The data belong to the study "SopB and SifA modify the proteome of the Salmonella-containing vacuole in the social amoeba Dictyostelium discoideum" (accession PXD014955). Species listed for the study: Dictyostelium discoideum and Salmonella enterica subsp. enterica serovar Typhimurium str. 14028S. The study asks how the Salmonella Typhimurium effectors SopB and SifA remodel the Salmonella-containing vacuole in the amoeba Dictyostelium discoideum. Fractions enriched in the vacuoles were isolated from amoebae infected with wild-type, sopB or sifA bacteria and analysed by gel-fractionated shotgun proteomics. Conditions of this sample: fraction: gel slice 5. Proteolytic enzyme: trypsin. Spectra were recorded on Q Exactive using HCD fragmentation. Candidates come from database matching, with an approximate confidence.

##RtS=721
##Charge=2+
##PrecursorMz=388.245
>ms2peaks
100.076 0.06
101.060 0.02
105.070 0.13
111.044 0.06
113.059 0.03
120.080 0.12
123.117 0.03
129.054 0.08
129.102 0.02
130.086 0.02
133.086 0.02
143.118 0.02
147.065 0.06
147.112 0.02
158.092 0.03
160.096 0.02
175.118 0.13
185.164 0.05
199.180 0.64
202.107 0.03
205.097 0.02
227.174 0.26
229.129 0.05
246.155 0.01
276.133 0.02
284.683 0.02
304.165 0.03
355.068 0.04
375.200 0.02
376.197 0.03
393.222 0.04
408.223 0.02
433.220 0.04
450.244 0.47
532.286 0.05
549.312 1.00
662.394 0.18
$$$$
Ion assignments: 120.080 = F immonium | 158.092 = y1-17 | 175.118 = y1 | 199.180 = a2 | 205.097 = int GF | 227.174 = b2 | 229.129 = y2-17 | 246.155 = y2 | 276.133 = int GFA | 304.165 = int VGF | 375.200 = int VGFA | 376.197 = y3-17 | 393.222 = y3 | 433.220 = y4-17 | 450.244 = y4 | 532.286 = y5-17 | 549.312 = y5 | 662.394 = y6
ID: LLVGFAR 0.99
Share of listed intensity explained: 81% | Cleavages seen: 6 of 6 | Protein: SAM-dependent methyltransferase Erg6/SMT-type domain-containing protein (DDB_G0275359, Q553T0) | Location: 123-129 | Order not fixed by the main ion series: none